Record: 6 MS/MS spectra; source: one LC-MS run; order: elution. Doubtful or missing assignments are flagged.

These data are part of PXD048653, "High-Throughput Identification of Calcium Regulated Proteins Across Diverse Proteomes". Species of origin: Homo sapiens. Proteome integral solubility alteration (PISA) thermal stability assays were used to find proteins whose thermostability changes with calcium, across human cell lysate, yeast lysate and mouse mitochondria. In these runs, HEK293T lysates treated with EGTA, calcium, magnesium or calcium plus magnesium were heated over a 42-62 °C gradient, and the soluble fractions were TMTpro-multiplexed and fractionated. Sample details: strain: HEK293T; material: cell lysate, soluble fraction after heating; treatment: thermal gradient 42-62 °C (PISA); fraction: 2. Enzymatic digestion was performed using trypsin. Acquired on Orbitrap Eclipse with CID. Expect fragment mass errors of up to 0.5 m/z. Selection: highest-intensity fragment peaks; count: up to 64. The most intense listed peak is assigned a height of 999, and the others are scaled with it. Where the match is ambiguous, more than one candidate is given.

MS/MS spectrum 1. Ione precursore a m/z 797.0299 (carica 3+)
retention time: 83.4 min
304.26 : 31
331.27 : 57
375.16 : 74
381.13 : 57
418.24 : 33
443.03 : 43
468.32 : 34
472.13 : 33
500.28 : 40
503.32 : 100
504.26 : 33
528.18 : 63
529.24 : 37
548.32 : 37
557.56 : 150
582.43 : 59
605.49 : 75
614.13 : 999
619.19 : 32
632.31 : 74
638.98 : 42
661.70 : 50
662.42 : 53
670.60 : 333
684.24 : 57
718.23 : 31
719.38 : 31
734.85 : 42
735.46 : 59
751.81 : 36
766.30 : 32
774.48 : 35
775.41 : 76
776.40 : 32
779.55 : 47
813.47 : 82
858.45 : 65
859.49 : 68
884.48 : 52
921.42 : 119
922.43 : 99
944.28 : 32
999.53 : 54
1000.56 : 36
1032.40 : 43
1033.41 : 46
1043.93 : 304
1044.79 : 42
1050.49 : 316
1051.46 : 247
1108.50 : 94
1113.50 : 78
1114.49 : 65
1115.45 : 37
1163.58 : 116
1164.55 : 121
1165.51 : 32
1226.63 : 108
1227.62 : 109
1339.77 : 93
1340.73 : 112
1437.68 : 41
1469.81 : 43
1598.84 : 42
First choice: [TMTpro]-YSEEAN[Deamidated]NLIEEC[Carbamidomethyl]EQAER
Est. probability: 95%
Lower-ranked matches: none
Elemental formula: C92[13C]7H154N24[15N]2O40S
Interpreted peaks:
304.26 : 31 "y2"
331.27 : 57 "n/a"
375.16 : 74 "y3"
381.13 : 57 "n/a"
418.24 : 33 "n/a"
443.03 : 43 "n/a"
468.32 : 34 "b1"
472.13 : 33 "n/a"
500.28 : 40 "n/a"
503.32 : 100 "y4"
504.26 : 33 "y4 13C"
528.18 : 63 "n/a"
529.24 : 37 "n/a"
548.32 : 37 "n/a"
557.56 : 150 "b7 2+"
582.43 : 59 "y9 2+"
605.49 : 75 "n/a"
614.13 : 999 "b8 2+"
619.19 : 32 "n/a"
632.31 : 74 "y5"
638.98 : 42 "y10 2+"
661.70 : 50 "n/a"
662.42 : 53 "n/a"
670.60 : 333 "b9 2+"
684.24 : 57 "n/a"
718.23 : 31 "n/a"
719.38 : 31 "n/a"
734.85 : 42 "b10 2+"
735.46 : 59 "n/a"
751.81 : 36 "n/a"
766.30 : 32 "n/a"
774.48 : 35 "n/a"
775.41 : 76 "y6-NH3"
776.40 : 32 "y6-NH3 13C"
779.55 : 47 "n/a"
813.47 : 82 "b4"
858.45 : 65 "n/a"
859.49 : 68 "n/a"
884.48 : 52 "b5"
921.42 : 119 "y7"
922.43 : 99 "n/a"
944.28 : 32 "n/a"
999.53 : 54 "b6"
1000.56 : 36 "b6 13C"
1032.40 : 43 "n/a"
1033.41 : 46 "y8-NH3"
1043.93 : 304 "b15 2+"
1044.79 : 42 "n/a"
1050.49 : 316 "y8"
1051.46 : 247 "y8 13C"
1108.50 : 94 "n/a"
1113.50 : 78 "b7"
1114.49 : 65 "b7 13C"
1115.45 : 37 "n/a"
1163.58 : 116 "y9"
1164.55 : 121 "n/a"
1165.51 : 32 "n/a"
1226.63 : 108 "b8"
1227.62 : 109 "n/a"
1339.77 : 93 "b9"
1340.73 : 112 "n/a"
1437.68 : 41 "n/a"
1469.81 : 43 "n/a"
1598.84 : 42 "n/a"

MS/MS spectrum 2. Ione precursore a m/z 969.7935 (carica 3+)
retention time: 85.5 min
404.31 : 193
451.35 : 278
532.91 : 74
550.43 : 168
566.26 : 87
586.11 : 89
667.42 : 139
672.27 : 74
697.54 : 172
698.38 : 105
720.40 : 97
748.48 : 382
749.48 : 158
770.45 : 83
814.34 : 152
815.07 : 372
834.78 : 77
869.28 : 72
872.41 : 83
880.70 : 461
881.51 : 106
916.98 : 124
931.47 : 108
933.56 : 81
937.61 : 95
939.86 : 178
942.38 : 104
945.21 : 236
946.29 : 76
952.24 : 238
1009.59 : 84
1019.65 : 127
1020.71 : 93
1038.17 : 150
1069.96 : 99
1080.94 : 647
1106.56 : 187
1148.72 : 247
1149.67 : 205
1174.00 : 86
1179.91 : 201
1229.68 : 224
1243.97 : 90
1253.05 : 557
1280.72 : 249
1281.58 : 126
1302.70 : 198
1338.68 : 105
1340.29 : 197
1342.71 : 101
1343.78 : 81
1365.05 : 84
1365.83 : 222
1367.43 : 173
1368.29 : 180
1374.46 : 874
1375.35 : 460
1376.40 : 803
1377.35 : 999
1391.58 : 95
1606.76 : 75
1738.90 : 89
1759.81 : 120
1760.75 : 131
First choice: [TMTpro]-VGTGEPC[Carbamidomethyl]C[Carbamidomethyl]DWVGDEGAGHFVK[TMTpro], carrying a sodium ion in place of a proton (+21.982 Da) at an undetermined site
Est. probability: 90%
Lower-ranked matches: none
Interpreted peaks:
404.31 : 193 "b1"
451.35 : 278 "y1"
532.91 : 74 "n/a"
550.43 : 168 "y2"
566.26 : 87 "n/a"
586.11 : 89 "n/a"
667.42 : 139 "n/a"
672.27 : 74 "y10 2+"
697.54 : 172 "y3"
698.38 : 105 "n/a"
720.40 : 97 "n/a"
748.48 : 382 "b5"
749.48 : 158 "b5 13C"
770.45 : 83 "n/a"
814.34 : 152 "y12 2+"
815.07 : 372 "n/a"
834.78 : 77 "n/a"
869.28 : 72 "n/a"
872.41 : 83 "n/a"
880.70 : 461 "b13 2+"
881.51 : 106 "n/a"
916.98 : 124 "n/a"
931.47 : 108 "n/a"
933.56 : 81 "n/a"
937.61 : 95 "n/a"
939.86 : 178 "n/a"
942.38 : 104 "n/a"
945.21 : 236 "b14 2+"
946.29 : 76 "n/a"
952.24 : 238 "y14 2+"
1009.59 : 84 "n/a"
1019.65 : 127 "y7"
1020.71 : 93 "y7 13C"
1038.17 : 150 "n/a"
1069.96 : 99 "n/a"
1080.94 : 647 "y16 2+"
1106.56 : 187 "n/a"
1148.72 : 247 "y8"
1149.67 : 205 "y8 13C"
1174.00 : 86 "y18 2+"
1179.91 : 201 "b19 2+"
1229.68 : 224 "n/a"
1243.97 : 90 "n/a"
1253.05 : 557 "n/a"
1280.72 : 249 "b9"
1281.58 : 126 "b9 13C"
1302.70 : 198 "n/a"
1338.68 : 105 "n/a"
1340.29 : 197 "n/a"
1342.71 : 101 "y10"
1343.78 : 81 "y10 13C"
1365.05 : 84 "n/a"
1365.83 : 222 "n/a"
1367.43 : 173 "n/a"
1368.29 : 180 "n/a"
1374.46 : 874 "n/a"
1375.35 : 460 "n/a"
1376.40 : 803 "n/a"
1377.35 : 999 "n/a"
1391.58 : 95 "n/a"
1606.76 : 75 "n/a"
1738.90 : 89 "n/a"
1759.81 : 120 "b13"
1760.75 : 131 "b13 13C"

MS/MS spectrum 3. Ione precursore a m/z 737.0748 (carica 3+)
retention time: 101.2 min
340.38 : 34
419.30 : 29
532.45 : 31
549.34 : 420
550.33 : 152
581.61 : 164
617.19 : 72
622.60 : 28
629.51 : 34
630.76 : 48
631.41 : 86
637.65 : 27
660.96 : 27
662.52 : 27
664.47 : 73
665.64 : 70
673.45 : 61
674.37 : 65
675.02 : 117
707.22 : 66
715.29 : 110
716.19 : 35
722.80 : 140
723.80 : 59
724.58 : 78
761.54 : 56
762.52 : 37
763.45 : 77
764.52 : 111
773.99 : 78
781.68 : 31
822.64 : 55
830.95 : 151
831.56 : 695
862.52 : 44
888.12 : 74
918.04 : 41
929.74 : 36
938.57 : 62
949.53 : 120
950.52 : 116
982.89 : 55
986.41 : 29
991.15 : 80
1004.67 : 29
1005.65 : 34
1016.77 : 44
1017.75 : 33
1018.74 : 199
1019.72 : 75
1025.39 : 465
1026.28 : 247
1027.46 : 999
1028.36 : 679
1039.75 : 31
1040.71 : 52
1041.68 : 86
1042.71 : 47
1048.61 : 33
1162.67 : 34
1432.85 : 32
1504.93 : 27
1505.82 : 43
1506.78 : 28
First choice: [TMTpro]-AFRVPTANVSVVDLTC[Carbamidomethyl]R
Est. probability: 99%
Lower-ranked matches: none
Elemental formula: C90[13C]7H162N26[15N]2O28S
Interpreted peaks:
340.38 : 34 "b3 2+"
419.30 : 29 "y3-NH3"
532.45 : 31 "n/a"
549.34 : 420 "y4"
550.33 : 152 "y4 13C"
581.61 : 164 "b8 2+"
617.19 : 72 "n/a"
622.60 : 28 "n/a"
629.51 : 34 "n/a"
630.76 : 48 "n/a"
631.41 : 86 "n/a"
637.65 : 27 "n/a"
660.96 : 27 "n/a"
662.52 : 27 "b3-NH3"
664.47 : 73 "y5"
665.64 : 70 "n/a"
673.45 : 61 "n/a"
674.37 : 65 "b10 2+"
675.02 : 117 "n/a"
707.22 : 66 "n/a"
715.29 : 110 "n/a"
716.19 : 35 "n/a"
722.80 : 140 "n/a"
723.80 : 59 "n/a"
724.58 : 78 "n/a"
761.54 : 56 "b4-NH3"
762.52 : 37 "n/a"
763.45 : 77 "y6"
764.52 : 111 "b12-H2O 2+"
773.99 : 78 "n/a"
781.68 : 31 "n/a"
822.64 : 55 "n/a"
830.95 : 151 "b13 2+"
831.56 : 695 "n/a"
862.52 : 44 "y7"
888.12 : 74 "n/a"
918.04 : 41 "n/a"
929.74 : 36 "n/a"
938.57 : 62 "n/a"
949.53 : 120 "y8"
950.52 : 116 "n/a"
982.89 : 55 "n/a"
986.41 : 29 "n/a"
991.15 : 80 "n/a"
1004.67 : 29 "n/a"
1005.65 : 34 "n/a"
1016.77 : 44 "n/a"
1017.75 : 33 "n/a"
1018.74 : 199 "n/a"
1019.72 : 75 "n/a"
1025.39 : 465 "n/a"
1026.28 : 247 "n/a"
1027.46 : 999 "n/a"
1028.36 : 679 "n/a"
1039.75 : 31 "n/a"
1040.71 : 52 "n/a"
1041.68 : 86 "n/a"
1042.71 : 47 "n/a"
1048.61 : 33 "y9"
1162.67 : 34 "y10"
1432.85 : 32 "n/a"
1504.93 : 27 "n/a"
1505.82 : 43 "n/a"
1506.78 : 28 "n/a"

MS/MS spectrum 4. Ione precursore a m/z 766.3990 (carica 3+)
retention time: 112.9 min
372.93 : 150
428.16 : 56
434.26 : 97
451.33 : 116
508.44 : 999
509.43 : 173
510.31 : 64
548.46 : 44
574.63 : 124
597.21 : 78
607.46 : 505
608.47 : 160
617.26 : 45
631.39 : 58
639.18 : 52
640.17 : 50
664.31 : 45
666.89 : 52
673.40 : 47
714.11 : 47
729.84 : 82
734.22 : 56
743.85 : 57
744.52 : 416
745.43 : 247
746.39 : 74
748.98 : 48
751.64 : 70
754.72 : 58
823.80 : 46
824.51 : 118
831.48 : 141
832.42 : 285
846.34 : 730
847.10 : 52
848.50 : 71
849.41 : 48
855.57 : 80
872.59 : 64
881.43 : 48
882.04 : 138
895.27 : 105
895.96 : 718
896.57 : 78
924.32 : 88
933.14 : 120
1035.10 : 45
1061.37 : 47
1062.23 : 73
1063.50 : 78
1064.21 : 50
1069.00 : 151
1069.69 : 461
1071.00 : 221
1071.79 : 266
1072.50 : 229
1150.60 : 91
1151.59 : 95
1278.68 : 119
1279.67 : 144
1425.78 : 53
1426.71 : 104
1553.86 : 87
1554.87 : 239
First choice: [TMTpro]-EYFSW[Trp->Kynurenin]EGAFQHVGK[TMTpro]
Est. probability: 90%
Lower-ranked matches: none
Elemental formula: C95[13C]14H155N21[15N]4O29
Interpreted peaks:
372.93 : 150 "y4 2+ or b3 2+"
428.16 : 56 "n/a"
434.26 : 97 "b1"
451.33 : 116 "y1"
508.44 : 999 "y2"
509.43 : 173 "y2 13C"
510.31 : 64 "n/a"
548.46 : 44 "n/a"
574.63 : 124 "y8 2+"
597.21 : 78 "n/a"
607.46 : 505 "y3"
608.47 : 160 "y3 13C"
617.26 : 45 "n/a"
631.39 : 58 "n/a"
639.18 : 52 "y9 2+"
640.17 : 50 "n/a"
664.31 : 45 "n/a"
666.89 : 52 "n/a"
673.40 : 47 "n/a"
714.11 : 47 "n/a"
729.84 : 82 "n/a"
734.22 : 56 "y10 2+"
743.85 : 57 "n/a"
744.52 : 416 "y4"
745.43 : 247 "y4 13C"
746.39 : 74 "n/a"
748.98 : 48 "n/a"
751.64 : 70 "n/a"
754.72 : 58 "n/a"
823.80 : 46 "n/a"
824.51 : 118 "n/a"
831.48 : 141 "b4"
832.42 : 285 "n/a"
846.34 : 730 "b11 2+"
847.10 : 52 "n/a"
848.50 : 71 "n/a"
849.41 : 48 "n/a"
855.57 : 80 "y5-NH3"
872.59 : 64 "y5"
881.43 : 48 "n/a"
882.04 : 138 "n/a"
895.27 : 105 "b12 2+"
895.96 : 718 "n/a"
896.57 : 78 "n/a"
924.32 : 88 "b13 2+"
933.14 : 120 "n/a"
1035.10 : 45 "n/a"
1061.37 : 47 "n/a"
1062.23 : 73 "n/a"
1063.50 : 78 "n/a"
1064.21 : 50 "n/a"
1069.00 : 151 "n/a"
1069.69 : 461 "n/a"
1071.00 : 221 "n/a"
1071.79 : 266 "n/a"
1072.50 : 229 "n/a"
1150.60 : 91 "b6"
1151.59 : 95 "n/a"
1278.68 : 119 "b8"
1279.67 : 144 "n/a"
1425.78 : 53 "b9"
1426.71 : 104 "n/a"
1553.86 : 87 "y11 or b10"
1554.87 : 239 "n/a"

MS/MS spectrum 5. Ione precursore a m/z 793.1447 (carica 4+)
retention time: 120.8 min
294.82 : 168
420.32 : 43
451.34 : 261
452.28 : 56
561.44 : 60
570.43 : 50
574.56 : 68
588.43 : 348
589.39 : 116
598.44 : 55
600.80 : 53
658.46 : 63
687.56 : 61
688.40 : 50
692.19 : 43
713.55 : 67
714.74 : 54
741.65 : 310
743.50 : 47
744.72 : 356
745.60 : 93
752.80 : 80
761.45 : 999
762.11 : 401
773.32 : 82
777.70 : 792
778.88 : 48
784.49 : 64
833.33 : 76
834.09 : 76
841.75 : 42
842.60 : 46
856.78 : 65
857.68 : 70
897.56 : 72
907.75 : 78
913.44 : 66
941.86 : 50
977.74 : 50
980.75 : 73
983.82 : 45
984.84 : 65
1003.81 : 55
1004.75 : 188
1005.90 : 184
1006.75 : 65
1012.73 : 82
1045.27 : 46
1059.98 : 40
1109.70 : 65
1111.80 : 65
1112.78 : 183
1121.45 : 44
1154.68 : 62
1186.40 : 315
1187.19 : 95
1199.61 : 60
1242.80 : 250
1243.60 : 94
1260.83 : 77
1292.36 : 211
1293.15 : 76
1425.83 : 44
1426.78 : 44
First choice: not identified

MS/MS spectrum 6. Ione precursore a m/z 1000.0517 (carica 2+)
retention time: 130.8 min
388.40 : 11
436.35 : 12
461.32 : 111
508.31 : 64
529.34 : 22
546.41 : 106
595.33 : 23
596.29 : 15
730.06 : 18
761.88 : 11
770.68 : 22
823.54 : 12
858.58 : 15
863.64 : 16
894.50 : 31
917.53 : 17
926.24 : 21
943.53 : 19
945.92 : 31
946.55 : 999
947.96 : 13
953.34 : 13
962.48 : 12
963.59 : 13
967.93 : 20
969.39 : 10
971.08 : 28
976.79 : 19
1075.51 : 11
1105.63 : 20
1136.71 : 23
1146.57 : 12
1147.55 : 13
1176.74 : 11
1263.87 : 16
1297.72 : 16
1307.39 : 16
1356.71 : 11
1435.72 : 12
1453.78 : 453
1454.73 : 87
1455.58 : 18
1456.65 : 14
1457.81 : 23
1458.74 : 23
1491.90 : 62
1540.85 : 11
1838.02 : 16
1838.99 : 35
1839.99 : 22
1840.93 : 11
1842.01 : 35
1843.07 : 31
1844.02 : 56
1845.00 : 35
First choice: LK[TMTpro]PGYLEATVDWFR
Est. probability: 99%
Lower-ranked matches: none
Elemental formula: C89[13C]7H144N20[15N]2O24
Interpreted peaks:
388.40 : 11 "n/a"
436.35 : 12 "n/a"
461.32 : 111 "n/a"
508.31 : 64 "y3"
529.34 : 22 "b2-NH3"
546.41 : 106 "b2"
595.33 : 23 "n/a"
596.29 : 15 "n/a"
730.06 : 18 "n/a"
761.88 : 11 "n/a"
770.68 : 22 "n/a"
823.54 : 12 "n/a"
858.58 : 15 "n/a"
863.64 : 16 "n/a"
894.50 : 31 "y7"
917.53 : 17 "n/a"
926.24 : 21 "n/a"
943.53 : 19 "n/a"
945.92 : 31 "n/a"
946.55 : 999 "n/a"
947.96 : 13 "n/a"
953.34 : 13 "n/a"
962.48 : 12 "n/a"
963.59 : 13 "n/a"
967.93 : 20 "n/a"
969.39 : 10 "n/a"
971.08 : 28 "n/a"
976.79 : 19 "n/a"
1075.51 : 11 "n/a"
1105.63 : 20 "n/a"
1136.71 : 23 "y9"
1146.57 : 12 "n/a"
1147.55 : 13 "n/a"
1176.74 : 11 "b8"
1263.87 : 16 "n/a"
1297.72 : 16 "n/a"
1307.39 : 16 "n/a"
1356.71 : 11 "n/a"
1435.72 : 12 "n/a"
1453.78 : 453 "y12"
1454.73 : 87 "y12 13C"
1455.58 : 18 "n/a"
1456.65 : 14 "n/a"
1457.81 : 23 "n/a"
1458.74 : 23 "n/a"
1491.90 : 62 "b11"
1540.85 : 11 "n/a"
1838.02 : 16 "n/a"
1838.99 : 35 "n/a"
1839.99 : 22 "n/a"
1840.93 : 11 "n/a"
1842.01 : 35 "n/a"
1843.07 : 31 "n/a"
1844.02 : 56 "n/a"
1845.00 : 35 "n/a"